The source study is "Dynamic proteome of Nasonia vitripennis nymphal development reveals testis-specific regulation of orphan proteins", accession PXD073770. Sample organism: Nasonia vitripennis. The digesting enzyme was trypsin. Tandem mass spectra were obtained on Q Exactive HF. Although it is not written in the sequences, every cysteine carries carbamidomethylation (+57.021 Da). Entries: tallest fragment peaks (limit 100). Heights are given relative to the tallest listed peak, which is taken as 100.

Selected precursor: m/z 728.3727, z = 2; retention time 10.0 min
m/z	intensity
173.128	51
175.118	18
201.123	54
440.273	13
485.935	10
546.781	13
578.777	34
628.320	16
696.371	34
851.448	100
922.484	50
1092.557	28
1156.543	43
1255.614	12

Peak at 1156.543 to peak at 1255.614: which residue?
The residue matching the gap of 99.071 is valine (V), residue mass 99.068.

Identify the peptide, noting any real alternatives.
1. TVVSM[Oxidation]APAQDHKR (prob. 0.99)

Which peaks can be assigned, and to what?
175.12 [y1] | 440.27 [y3] | 851.45 [y7] | 922.48 [y8] | 1156.54 [y10] | 578.78 [y10^2+] | 1255.61 [y11] | 628.32 [y11^2+] | 201.12 [b2] | 1092.56 [y10-64] | 546.78 [y10-64^2+] | 173.13 [a2] | 696.37 [precursor-64^2+]

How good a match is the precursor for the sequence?
With a calculated m/z of 728.3723, the error comes to +0.6 ppm.

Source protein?
Trifunctional purine biosynthetic protein adenosine-3 (A0A7M7G3M4), residues 210 to 222.

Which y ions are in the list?
y1, y3, y7, y8, y10 and y11.

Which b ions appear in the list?
b2.